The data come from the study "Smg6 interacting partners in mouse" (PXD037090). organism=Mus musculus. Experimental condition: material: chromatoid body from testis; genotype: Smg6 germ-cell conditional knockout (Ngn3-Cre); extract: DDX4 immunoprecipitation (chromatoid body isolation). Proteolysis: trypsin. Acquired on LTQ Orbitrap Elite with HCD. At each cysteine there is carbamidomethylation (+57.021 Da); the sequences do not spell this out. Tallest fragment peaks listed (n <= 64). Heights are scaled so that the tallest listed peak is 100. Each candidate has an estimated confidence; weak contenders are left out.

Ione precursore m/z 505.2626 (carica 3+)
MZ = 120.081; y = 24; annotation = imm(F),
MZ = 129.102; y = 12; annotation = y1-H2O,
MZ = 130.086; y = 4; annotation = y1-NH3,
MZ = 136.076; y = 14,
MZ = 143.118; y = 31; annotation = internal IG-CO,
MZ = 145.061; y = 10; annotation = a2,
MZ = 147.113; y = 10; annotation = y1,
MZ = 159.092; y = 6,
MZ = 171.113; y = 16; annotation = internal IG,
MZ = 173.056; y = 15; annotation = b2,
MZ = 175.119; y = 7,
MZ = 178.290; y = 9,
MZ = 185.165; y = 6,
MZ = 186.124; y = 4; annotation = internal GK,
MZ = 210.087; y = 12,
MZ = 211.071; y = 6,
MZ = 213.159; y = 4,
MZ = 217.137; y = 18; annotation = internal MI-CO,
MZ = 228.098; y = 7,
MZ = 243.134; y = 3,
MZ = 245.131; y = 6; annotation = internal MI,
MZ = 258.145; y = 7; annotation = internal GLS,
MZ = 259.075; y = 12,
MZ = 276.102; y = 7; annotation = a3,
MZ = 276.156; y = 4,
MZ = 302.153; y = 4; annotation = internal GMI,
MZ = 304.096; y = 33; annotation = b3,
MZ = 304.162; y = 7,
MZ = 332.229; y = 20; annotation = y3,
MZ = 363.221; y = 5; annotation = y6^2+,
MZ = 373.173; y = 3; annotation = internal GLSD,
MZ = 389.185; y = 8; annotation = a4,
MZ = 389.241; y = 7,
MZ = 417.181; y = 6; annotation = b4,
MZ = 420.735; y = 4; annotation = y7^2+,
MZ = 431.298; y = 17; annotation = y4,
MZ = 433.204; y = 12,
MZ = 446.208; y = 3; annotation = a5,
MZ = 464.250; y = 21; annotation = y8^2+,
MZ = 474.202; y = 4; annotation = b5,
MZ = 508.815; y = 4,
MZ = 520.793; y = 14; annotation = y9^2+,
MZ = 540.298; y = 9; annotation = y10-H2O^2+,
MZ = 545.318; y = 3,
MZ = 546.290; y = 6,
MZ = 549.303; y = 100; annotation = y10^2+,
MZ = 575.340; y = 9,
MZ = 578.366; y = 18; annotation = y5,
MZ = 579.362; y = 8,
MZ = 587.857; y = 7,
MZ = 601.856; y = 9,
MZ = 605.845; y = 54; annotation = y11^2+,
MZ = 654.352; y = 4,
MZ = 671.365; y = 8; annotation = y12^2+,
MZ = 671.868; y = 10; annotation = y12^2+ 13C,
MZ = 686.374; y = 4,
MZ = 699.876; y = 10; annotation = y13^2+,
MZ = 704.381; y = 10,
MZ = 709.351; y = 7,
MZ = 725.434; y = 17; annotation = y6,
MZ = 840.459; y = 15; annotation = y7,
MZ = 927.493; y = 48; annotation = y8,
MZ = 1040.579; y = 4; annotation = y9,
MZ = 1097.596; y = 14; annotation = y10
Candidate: N[Deamidated]GMIGLSDFFVGKK
Certainty: 99%
PTMs: deamidation on N1; Explained intensity: 77%; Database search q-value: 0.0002; From protein: Ropporin-1-like protein (Ropn1l, Q9EQ00); Taxon: Mus musculus; Precursor neutral mass: 1512.766 Da; Residues whose order the peaks leave open: G12-K13